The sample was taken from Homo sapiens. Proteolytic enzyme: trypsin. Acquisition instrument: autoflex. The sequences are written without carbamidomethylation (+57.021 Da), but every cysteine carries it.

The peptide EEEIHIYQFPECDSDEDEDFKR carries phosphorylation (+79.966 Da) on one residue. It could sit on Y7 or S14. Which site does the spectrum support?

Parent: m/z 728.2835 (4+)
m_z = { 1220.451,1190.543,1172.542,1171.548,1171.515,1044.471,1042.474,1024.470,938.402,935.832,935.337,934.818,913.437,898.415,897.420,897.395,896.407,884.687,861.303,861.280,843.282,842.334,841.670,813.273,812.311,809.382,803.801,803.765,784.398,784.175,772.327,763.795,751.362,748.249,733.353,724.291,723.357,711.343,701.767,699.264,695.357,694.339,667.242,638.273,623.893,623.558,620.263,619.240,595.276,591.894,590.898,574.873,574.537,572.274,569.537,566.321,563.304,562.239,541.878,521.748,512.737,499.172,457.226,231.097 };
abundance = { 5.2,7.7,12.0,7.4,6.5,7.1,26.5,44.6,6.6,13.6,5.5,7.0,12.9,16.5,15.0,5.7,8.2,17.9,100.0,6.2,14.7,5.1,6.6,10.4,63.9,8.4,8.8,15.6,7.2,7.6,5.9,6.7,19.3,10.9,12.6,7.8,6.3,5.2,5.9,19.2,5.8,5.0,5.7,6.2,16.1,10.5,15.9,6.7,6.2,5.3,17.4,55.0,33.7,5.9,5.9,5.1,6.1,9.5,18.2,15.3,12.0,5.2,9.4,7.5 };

Ion(s) y13^3 at 574.537, y13^2 at 861.303 and b8 at 1042.474: match for S14, no match for Y7. The modification is placed on S14, which gives EEEIHIYQFPECDS[Phospho]DEDEDFKR.

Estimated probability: 0.99
Fragment assignments: 231.097: a2, 499.172: y11^3, 512.737: b8-H2O^2, 521.748: b8^2, 574.537: y13^3, 574.873: y13^3 isotope, 595.276: b9^2, 620.263: b5-H2O, 623.558: y14^3, 623.893: y14^3 isotope, 638.273: b5, 694.339: y5, 699.264: y11-H3PO4^2, 733.353: b6-H2O, 748.249: y11^2, 751.362: b6, 763.795: y12-H3PO4^2, 803.765: y12-H2O^2, 809.382: y6, 812.311: y13-H3PO4^2, 841.670: y19^3, 861.303: y13^2, 884.687: y20^3, 896.407: b7-H2O, 1024.470: b8-H2O, 1042.474: b8, 1171.548: b9-H2O, 1172.542: b9-NH3, 1220.451: y9